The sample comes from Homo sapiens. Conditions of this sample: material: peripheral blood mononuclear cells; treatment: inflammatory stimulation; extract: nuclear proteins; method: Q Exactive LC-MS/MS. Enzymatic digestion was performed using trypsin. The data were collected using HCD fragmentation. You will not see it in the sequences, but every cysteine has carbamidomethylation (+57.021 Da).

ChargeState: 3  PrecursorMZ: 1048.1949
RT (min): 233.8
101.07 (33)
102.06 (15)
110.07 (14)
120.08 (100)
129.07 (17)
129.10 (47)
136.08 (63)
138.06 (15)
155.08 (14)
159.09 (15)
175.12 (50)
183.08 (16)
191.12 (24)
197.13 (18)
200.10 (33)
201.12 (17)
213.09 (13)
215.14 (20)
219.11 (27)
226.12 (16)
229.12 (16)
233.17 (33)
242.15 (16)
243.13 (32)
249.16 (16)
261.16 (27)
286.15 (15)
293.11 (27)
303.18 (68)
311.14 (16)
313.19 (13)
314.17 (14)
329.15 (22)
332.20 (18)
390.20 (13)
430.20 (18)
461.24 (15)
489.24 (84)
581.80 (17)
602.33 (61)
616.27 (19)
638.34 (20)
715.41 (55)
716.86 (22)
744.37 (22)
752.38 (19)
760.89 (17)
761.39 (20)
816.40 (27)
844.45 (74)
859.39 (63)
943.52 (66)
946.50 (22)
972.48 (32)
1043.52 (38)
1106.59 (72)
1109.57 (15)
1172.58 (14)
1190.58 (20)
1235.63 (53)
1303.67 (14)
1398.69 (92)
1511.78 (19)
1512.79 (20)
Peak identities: 175.12 y1+ +R; 303.18 y2+ +Q; 489.24 y4+ +GE; 602.33 y5+ +L; 715.41 y6+ +I; 844.45 y7+ +E; 943.52 y8+ +V; 1106.59 y9+ +Y; 1235.63 y10+ +E; 1398.69 y11+ +Y; 1511.78 y12+ +I; 616.27 b5+; 744.37 b6+ +K; 859.39 b7+ +D; 430.20 b7++; 972.48 b8+ +I; 1043.52 b9+ +A; 1190.58 b10+ +F; 1303.67 b11+ +L; 716.86 b12++ +E; 752.38 b13++ +A; 816.40 b14++ +Q; 286.15 y2-NH3+; 1172.58 b10-H2O+; 191.12 int. AF-CO; 200.10 int. AQ; 201.12 int. DI-CO; 215.14 int. LE-CO; 219.11 int. AF; 229.12 int. DI; 233.17 int. FL-CO; 242.15 int. QI; 243.13 int. LE; 261.16 int. FL; 293.11 int. YE; 311.14 int. EAQ-H2O; 313.19 int. AQI; 314.17 int. LEA; 329.15 int. EAQ; 332.20 int. IAF; 390.20 int. FLE; 461.24 int. AFLE; 101.07 imm. Q; 102.06 imm. E; 120.08 imm. F; 136.08 imm. Y; 1512.79 y12+ isotope
Peptide: DTERNKDIAFLEAQIYEYVEILGEQR [high]
Formula: C139H216N36O47 | Calculated mass: 3141.5619 Da | Precursor mass error: +0.3 ppm | Backbone bonds with an ion: 20 of 25 | From protein: Splicing factor 3A subunit 3 (SF3A3, Q12874) | Protein's organism: Homo sapiens | Observed mass: 3141.563 Da | Order taken from the database: D1-N5, G23-E24